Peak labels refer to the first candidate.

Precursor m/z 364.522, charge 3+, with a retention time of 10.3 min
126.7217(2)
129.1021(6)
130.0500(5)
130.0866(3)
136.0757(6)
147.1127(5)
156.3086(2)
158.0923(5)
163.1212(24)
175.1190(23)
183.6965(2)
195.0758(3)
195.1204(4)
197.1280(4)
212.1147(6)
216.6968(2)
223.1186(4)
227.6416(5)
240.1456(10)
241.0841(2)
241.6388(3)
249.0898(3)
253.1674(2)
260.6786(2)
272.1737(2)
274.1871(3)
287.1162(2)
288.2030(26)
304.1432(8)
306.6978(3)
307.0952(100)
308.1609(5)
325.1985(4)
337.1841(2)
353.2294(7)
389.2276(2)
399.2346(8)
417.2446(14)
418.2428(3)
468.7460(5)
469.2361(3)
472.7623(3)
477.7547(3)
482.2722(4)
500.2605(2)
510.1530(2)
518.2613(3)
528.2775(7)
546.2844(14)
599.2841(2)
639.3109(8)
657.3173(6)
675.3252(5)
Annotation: 175.1190 [y1 +R], 288.2030 [y2 +I], 417.2446 [y3 +E], 546.2844 [y4 +E], 472.7623 [y7++ +RIE], 304.1432 [b2 +M(ox)R], 158.0923 [y1-NH3], 399.2346 [y3-H2O], 528.2775 [y4-H2O], 657.3173 [y5-H2O], 240.1456 [b2-CH4SO], 287.1162 [b2-NH3], 353.2294 [b3-CH4SO], 482.2722 [b4-CH4SO], 389.2276 [a3]
Peptide: M(ox)RIEEEIR
Match probability: 0.99
Modifications: oxidation on M1; Molecular formula: C44H78N14O16S; Calculated monoisotopic mass: 1090.5441 Da; Share of listed intensity explained: 36%; Protein match: Plectin (Plec, Q9QXS1); Organism: Mus musculus; Neutral mass: 1090.544 Da; Order not fixed by the main ion series: I3-E4

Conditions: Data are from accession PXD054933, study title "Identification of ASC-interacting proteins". Organism of origin: Mus musculus. The proteins were cleaved with trypsin. How were the spectra acquired? On Q Exactive HF, using HCD.